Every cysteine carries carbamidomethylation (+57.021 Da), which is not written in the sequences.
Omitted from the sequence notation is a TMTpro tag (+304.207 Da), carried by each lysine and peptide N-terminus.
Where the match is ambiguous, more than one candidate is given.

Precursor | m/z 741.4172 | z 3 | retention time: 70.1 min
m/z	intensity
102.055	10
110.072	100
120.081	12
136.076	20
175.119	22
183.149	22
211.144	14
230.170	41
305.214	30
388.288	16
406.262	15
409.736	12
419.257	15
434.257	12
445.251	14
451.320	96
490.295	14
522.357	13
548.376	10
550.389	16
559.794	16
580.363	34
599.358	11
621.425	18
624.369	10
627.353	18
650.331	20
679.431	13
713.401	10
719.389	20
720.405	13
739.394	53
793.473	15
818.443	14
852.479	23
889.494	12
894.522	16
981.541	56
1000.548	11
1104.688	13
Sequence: TFADLEHPLTNVEK
Est. probability: 99%
Mods: only the fixed ones
Error: +2.6 ppm
Matched intensity: 53%
Bonds covered: 10 of 13
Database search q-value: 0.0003
Organism: Arabidopsis thaliana
Precursor neutral mass: 2221.230 Da
Order not shown by the fragments: F2-A3, E6-H7, P8-L9
Peak identities: 110.072 H immonium; 451.320 y1; 739.394 b4; 580.363 y2; 305.214 cleaved tag; 852.479 b5; 183.149 PL-CO internal; 559.794 b7^2; 894.522 y5; 406.262 b1; 793.473 y4; 211.144 PL internal; 679.431 y3; 120.081 F immonium; 624.369 b3; 102.055 E immonium

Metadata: The sample was sourced from Arabidopsis thaliana. The sample: material: seedlings; medium: MS solid medium. Peptides were generated by digestion with trypsin. Fragmentation: HCD; instrument: Q Exactive HF.